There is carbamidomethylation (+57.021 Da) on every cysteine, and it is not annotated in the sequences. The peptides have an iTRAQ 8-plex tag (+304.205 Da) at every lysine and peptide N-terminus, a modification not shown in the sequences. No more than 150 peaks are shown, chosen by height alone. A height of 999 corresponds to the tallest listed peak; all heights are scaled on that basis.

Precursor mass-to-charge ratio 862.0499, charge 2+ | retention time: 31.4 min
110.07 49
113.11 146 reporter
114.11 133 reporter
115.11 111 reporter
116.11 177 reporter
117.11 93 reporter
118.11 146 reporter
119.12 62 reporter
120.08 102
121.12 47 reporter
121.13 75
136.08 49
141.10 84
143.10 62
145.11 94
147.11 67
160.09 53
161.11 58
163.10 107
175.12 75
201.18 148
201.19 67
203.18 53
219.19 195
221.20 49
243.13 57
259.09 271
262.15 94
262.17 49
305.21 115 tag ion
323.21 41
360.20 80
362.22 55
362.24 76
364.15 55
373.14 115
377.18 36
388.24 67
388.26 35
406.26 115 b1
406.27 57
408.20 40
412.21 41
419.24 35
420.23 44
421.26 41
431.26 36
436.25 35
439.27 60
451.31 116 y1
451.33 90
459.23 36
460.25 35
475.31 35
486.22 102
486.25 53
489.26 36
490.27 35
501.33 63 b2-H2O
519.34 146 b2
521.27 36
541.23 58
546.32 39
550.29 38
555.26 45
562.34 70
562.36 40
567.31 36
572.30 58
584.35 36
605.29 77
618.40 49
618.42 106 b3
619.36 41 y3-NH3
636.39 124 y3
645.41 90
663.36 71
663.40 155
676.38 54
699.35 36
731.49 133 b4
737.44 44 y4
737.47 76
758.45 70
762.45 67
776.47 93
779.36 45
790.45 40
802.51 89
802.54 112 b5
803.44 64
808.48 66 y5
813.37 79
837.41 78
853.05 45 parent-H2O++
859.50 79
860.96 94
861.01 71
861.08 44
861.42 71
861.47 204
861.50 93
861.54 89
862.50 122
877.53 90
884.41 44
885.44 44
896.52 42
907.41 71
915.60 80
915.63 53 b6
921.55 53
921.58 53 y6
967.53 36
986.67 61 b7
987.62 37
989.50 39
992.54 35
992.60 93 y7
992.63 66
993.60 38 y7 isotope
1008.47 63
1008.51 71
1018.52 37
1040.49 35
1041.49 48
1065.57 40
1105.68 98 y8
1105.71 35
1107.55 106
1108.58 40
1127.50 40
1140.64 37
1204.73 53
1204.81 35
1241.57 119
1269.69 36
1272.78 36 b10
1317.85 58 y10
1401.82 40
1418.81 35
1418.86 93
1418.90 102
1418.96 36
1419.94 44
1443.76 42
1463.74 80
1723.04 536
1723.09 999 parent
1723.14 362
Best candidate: TIVLALATGQK (99%)
PTMs: only the fixed ones | Chemical formula: C64[13C]14H139N19[15N]2O21 | Share of listed intensity explained: 30% | Bond coverage: 9 of 10 | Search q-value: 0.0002 | Precursor neutral mass: 1722.085 Da | Order not fixed by the main ion series: G9-Q10

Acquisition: The sample derives from Arachis hypogaea. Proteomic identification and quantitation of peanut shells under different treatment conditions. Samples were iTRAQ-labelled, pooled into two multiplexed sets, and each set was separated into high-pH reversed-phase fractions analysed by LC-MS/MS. Sample conditions: run type: fraction series; material: shell; extract: high-pH reversed-phase peptide fraction; itraq channels: mixed treatment conditions. Protein digestion was performed with trypsin. Measurements were performed with TripleTOF 5600 as the instrument.